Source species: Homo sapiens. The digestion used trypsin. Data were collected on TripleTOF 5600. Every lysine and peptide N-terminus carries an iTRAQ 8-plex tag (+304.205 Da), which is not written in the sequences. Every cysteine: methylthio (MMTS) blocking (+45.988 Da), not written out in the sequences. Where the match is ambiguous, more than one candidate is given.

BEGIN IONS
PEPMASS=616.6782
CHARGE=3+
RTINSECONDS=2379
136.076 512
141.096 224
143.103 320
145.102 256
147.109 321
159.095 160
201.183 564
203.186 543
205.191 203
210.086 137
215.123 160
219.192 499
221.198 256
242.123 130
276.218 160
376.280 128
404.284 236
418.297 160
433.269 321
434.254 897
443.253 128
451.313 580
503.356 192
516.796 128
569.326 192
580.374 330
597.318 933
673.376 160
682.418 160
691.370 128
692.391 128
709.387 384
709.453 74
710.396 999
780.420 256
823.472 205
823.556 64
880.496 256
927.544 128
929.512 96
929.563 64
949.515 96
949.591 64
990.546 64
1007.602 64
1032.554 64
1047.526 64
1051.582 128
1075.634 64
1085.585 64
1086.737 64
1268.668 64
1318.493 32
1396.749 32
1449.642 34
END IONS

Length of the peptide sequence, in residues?
Residues: 11.

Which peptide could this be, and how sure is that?
EYLLGSTAEEK (confidence 0.99)

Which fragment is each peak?
710.396 [b3+]; 597.318 [b2+]; 434.254 [b1+]; 451.313 [y1+]; 136.076 [immonium Y]; 709.387 [y3+]; 780.420 [y4+]; 880.496 [b5+]; 823.472 [b4+]; 569.326 [a2+]; 682.418 [a3+]; 692.391 [b3-H2O+]; 949.515 [b6-H2O+]; 1268.668 [b9+]; 1396.749 [y10-H2O+]

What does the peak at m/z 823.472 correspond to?
The ion observed at m/z 823.472 is b4+. It represents the first 4 residues (EYLL), charge 1+.

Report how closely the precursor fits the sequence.
We calculate m/z 616.6785, so the error is -0.5 ppm.

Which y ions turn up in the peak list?
y1, y3 and y4.